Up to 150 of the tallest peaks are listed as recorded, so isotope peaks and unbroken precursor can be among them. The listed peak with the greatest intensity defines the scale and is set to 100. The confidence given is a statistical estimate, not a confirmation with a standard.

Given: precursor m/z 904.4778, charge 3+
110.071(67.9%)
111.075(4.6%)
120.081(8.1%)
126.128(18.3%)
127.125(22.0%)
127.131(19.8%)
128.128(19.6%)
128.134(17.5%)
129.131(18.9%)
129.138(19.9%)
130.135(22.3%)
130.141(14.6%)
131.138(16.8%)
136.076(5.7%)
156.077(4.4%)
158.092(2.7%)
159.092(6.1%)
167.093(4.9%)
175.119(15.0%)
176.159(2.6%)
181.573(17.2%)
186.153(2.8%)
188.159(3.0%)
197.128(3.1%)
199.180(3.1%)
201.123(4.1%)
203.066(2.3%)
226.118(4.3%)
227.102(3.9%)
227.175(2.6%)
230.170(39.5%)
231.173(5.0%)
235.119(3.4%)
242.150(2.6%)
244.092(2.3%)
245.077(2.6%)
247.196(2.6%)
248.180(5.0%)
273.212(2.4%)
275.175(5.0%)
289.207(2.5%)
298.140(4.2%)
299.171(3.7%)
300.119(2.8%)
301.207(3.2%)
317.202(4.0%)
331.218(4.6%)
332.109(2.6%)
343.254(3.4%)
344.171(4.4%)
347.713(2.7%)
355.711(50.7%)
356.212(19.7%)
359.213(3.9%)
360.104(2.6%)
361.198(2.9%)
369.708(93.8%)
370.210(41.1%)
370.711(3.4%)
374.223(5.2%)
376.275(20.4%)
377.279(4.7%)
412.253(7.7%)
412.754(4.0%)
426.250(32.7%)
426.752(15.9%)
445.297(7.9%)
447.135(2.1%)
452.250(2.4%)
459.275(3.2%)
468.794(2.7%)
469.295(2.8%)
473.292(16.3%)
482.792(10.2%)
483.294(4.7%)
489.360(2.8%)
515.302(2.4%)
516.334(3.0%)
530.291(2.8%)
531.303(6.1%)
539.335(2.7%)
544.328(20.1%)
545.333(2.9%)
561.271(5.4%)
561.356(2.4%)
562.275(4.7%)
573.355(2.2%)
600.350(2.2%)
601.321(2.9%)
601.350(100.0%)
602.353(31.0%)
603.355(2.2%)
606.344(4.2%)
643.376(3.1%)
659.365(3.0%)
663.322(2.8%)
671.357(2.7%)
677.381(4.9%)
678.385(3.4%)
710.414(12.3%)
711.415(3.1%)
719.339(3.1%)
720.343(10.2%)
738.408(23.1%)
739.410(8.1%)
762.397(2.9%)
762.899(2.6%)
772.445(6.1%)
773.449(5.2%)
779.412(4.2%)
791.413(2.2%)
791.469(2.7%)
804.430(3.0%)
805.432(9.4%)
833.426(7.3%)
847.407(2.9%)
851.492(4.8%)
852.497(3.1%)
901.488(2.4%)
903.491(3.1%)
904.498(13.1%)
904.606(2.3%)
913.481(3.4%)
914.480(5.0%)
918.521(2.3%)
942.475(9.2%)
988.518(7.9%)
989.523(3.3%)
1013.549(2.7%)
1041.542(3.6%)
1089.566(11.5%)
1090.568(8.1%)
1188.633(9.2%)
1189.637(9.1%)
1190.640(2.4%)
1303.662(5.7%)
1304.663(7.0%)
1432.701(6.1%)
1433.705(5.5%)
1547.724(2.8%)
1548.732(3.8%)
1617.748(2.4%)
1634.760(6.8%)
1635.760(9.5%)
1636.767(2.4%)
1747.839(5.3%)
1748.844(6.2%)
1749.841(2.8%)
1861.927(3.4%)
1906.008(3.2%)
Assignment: (tmt)-SGVAGHLILSDEDVTSELQGLWR - 99%
Modified residues: a TMT 6/10/11-plex tag on the N-terminus | Chemical formula: C116[13C]4H192N31[15N]O39 | Calculated monoisotopic mass: 2710.4129 Da | Intensity explained: 73% | Cleavages seen: 21 of 22 | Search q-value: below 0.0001 | Protein match: Plexin-B1 (Plxnb1, Q8CJH3) | Position in protein: 1793-1815 | Taxon: Mus musculus
Assigned peaks: 175.119 = y1; 361.198 = y2; 531.303 = y4; 659.365 = y5; 772.445 = y6; 901.488 = y7; 988.518 = y8; 1089.566 = y9; 1188.633 = y10; 1303.662 = y11; 1432.701 = y12; 1547.724 = y13; 1634.760 = y14; 1747.839 = y15; 317.202 = b1; 374.223 = b2; 473.292 = b3; 544.328 = b4; 601.350 = b5; 738.408 = b6; 369.708 = b6++; 851.492 = b7; 426.250 = b7++; 482.792 = b8++; 539.335 = b9++; 762.397 = b13++; 158.092 = y1-NH3; 344.171 = y2-NH3; 1617.748 = y14-NH3; 289.207 = a1; 445.297 = a3; 516.334 = a4; 573.355 = a5; 710.414 = a6; 199.180 = internal LI-CO; 201.123 = internal LS; 203.066 = internal SD; 227.175 = internal LI; 242.150 = internal LQ; 245.077 = internal DE; 299.171 = internal LQG; 332.109 = internal SDE; 360.104 = internal DED; 412.253 = internal LQGL; 447.135 = internal SDED; 110.071 = immonium H; 159.092 = immonium W; 230.170 = tag ion; 126.128 = reporter ion; 127.125 = reporter ion; 127.131 = reporter ion; 128.128 = reporter ion; 128.134 = reporter ion; 129.131 = reporter ion; 129.138 = reporter ion; 130.135 = reporter ion; 130.141 = reporter ion; 131.138 = reporter ion; 111.075 = immonium H M+1; 231.173 = tag ion M+1; 370.210 = b6++ M+1; 370.711 = b6++ M+2; 426.752 = b7++ M+1; 483.294 = b8++ M+1; 545.333 = b4 M+1; 602.353 = b5 M+1; 603.355 = b5 M+2; 711.415 = a6 M+1; 739.410 = b6 M+1; 762.899 = b13++ M+1; 773.449 = y6 M+1; 852.497 = b7 M+1; 989.523 = y8 M+1; 1090.568 = y9 M+1; 1189.637 = y10 M+1; 1190.640 = y10 M+2; 1304.663 = y11 M+1; 1433.705 = y12 M+1; 1548.732 = y13 M+1; 1635.760 = y14 M+1; 1636.767 = y14 M+2; 1748.844 = y15 M+1; 1749.841 = y15 M+2

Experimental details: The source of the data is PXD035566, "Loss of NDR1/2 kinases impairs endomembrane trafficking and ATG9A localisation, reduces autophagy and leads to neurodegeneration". Sample from Mus musculus. Proteolysis was carried out with trypsin. The peptide ions were fragmented by HCD; the mass spectrometer was Orbitrap Eclipse.